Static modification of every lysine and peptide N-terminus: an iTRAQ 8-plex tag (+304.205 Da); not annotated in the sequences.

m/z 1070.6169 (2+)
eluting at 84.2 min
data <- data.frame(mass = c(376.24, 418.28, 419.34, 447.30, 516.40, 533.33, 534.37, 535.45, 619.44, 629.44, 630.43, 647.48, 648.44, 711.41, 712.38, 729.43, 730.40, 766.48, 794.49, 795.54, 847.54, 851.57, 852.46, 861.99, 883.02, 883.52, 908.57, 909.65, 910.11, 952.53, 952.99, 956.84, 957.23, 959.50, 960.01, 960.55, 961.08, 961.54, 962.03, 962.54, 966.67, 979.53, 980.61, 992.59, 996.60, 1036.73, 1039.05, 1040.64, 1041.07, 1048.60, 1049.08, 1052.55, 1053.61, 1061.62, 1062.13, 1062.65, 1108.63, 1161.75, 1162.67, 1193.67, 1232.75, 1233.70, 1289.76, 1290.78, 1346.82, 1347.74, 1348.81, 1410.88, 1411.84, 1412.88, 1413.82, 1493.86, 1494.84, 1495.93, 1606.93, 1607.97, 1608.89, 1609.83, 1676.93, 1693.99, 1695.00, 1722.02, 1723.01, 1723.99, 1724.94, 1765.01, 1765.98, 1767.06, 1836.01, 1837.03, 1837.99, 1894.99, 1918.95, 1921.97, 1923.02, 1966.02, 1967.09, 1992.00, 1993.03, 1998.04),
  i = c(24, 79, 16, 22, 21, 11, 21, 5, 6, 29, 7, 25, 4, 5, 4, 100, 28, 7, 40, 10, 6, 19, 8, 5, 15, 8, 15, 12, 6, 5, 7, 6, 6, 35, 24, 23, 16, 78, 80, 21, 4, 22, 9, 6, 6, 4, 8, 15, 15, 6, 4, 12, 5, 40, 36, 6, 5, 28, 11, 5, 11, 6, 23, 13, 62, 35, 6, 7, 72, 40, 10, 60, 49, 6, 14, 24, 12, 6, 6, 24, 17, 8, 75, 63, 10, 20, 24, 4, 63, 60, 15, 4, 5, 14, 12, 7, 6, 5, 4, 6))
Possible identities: {"AASIFGGAKPVDTAAR": 0.99}
Theoretical neutral mass: 2139.2262 Da
Backbone bonds with an ion: 13 of 15
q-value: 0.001
Source protein: Eukaryotic translation initiation factor 4B (Eif4b, Q5RKG9)
Measured neutral mass: 2139.219 Da
Labelled peaks: 418.28 y4, 533.33 y5, 729.43 y7, 1161.75 y8, 1232.75 y9, 1289.76 y10, 1346.82 y11, 1493.86 y12, 1606.93 y13, 1693.99 y14, 847.54 y14²⁺, 1765.01 y15, 883.02 y15²⁺, 376.24 b1, 447.30 b2, 534.37 b3, 647.48 b4, 794.49 b5, 851.57 b6, 908.57 b7, 979.53 b8, 1411.84 b9, 1607.97 b11, 1723.01 b12, 1894.99 b14, 1966.02 b15, 711.41 y7-H2O, 1676.93 y14-NH3, 516.40 b3-H2O, 629.44 b4-H2O, 961.54 b8-H2O, 619.44 a4, 766.48 a5, 1061.62 prec-H2O²⁺, 535.45 b3 13C, 648.44 b4 13C, 730.40 y7 13C, 795.54 b5 13C, 852.46 b6 13C, 980.61 b8 13C, 1162.67 y8 13C, 1233.70 y9 13C, 1290.78 y10 13C, 1347.74 y11 13C, 1412.88 b9 13C, 1494.84 y12 13C, 1608.89 b11 13C, 1695.00 y14 13C, 1723.99 b12 13C, 1765.98 y15 13C, 1967.09 b15 13C

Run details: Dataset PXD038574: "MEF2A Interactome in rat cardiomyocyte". The biological material was derived from Rattus norvegicus. Recorded for this sample: strain: Sprague Dawley; material: primary neonatal cardiomyocytes; treatment: anti-Flag immunoprecipitation; medium: DMEM/F12 with 10% fetal bovine serum; mixed conditions: 3 Flag-MEF2A transfected and 3 non-transfected control IPs. Protease used: trypsin. Instrument: Orbitrap Fusion (fragmentation by CID). Fragment tolerance: 0.5 m/z.